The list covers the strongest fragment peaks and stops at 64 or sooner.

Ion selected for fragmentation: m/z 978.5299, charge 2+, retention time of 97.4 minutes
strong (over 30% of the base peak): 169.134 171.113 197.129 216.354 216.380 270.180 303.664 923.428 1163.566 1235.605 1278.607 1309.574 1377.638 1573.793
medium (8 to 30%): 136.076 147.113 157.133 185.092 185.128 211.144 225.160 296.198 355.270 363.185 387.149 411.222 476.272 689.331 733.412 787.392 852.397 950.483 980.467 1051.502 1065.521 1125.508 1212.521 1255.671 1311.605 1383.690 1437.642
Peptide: IGVLPVVDGNQMSGIITDK
Confidence: 99%
Also possible: none close
PTMs: none; Theoretical neutral mass: 1955.0398 Da; Error: +2.8 ppm; Share of listed intensity explained: 40%; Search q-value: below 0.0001; Protein match: CBS domain-containing protein (IGS65_000445, A0AAX1K3D0); Order not fixed by the main ion series: I1-G2, P5-V6, G9-M12, S13-I15, T17-D18
Assignments: 147.11 (y1), 171.11 (b2), 270.18 (b3), 296.20 (int(PVV)), 363.19 (y3), 411.22 (int(PVVD)), 476.27 (y4), 689.33 (y13^2+), 733.41 (y7), 787.39 (y15^2+), 1163.57 (y11), 1278.61 (y12), 1573.79 (y15)
Another precursor seems to contribute: AIATDDIHIDVAFLGAPSSDAYGNANGTR (3+), giving 185.13 (b2), 852.40 (y8), 923.43 (y9), 1065.52 (b10), 1212.52 (y12), 1309.57 (y13), 1437.64 (y15)

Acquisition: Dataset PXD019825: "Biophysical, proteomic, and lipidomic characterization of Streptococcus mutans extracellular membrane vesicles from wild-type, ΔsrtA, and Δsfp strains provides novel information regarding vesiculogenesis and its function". Sample from Streptococcus mutans serotype C. Streptococcus mutans wild type and deletion mutants of sortase A and the 4'-phosphopantetheinyl transferase Sfp were compared. These runs are the proteomes of cytoplasmic membrane preparations from each strain. The design tests how the gene deletions change the membrane proteome. Conditions of this sample: material: cytoplasmic membrane; medium: Terleckyj defined medium; genotype: wild type. The digestion used trypsin. Recorded on Q Exactive HF.